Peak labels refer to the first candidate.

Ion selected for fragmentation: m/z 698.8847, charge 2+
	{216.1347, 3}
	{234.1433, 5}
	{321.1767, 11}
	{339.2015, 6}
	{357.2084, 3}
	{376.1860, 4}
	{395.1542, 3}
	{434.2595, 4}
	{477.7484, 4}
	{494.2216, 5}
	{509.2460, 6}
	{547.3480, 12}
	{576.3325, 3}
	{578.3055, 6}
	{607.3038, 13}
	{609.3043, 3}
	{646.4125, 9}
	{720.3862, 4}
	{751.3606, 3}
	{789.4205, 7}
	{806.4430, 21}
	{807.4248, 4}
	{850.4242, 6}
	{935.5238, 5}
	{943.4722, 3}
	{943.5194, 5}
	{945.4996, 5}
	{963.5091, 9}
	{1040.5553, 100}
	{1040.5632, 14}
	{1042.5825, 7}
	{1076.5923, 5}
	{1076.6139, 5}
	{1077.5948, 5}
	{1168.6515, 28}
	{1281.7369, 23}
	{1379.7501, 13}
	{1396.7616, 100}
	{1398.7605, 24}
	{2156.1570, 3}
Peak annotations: y2 at 234.14; y3 at 321.18; y4 at 434.26; y5 at 547.35; y6 at 646.41; y7 at 806.44; y9 at 1040.56; y10 at 1168.65; y11 at 1281.74; b6 at 751.36; b6^2+ at 376.19; b7 at 850.42; b8 at 963.51; b9 at 1076.59; y2-18 at 216.13; y7-17 at 789.42; b3-18 at 339.20; b8-18 at 945.50; p at 1396.76; PHC[+57.0215]V internal at 494.22; PHC[+57.0215]VL internal at 607.30; PHC[+57.0215]VLL internal at 720.39; b9 isotope at 1077.59
Proposed sequence: DLKPHC[+57.0215]VLLSSK
P(correct): 0.99
Elemental formula: C61H105N17O18S
Calculated monoisotopic mass: 1395.7544 Da
Error: +0.3 ppm
Explained intensity: 78%
Backbone bonds with an ion: 9 of 11
Precursor neutral mass: 1395.755 Da

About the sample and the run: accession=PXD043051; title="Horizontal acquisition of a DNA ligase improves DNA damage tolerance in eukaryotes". Derived from Adineta vaga. Enzyme: trypsin. Instrument for these spectra: timsTOF Pro.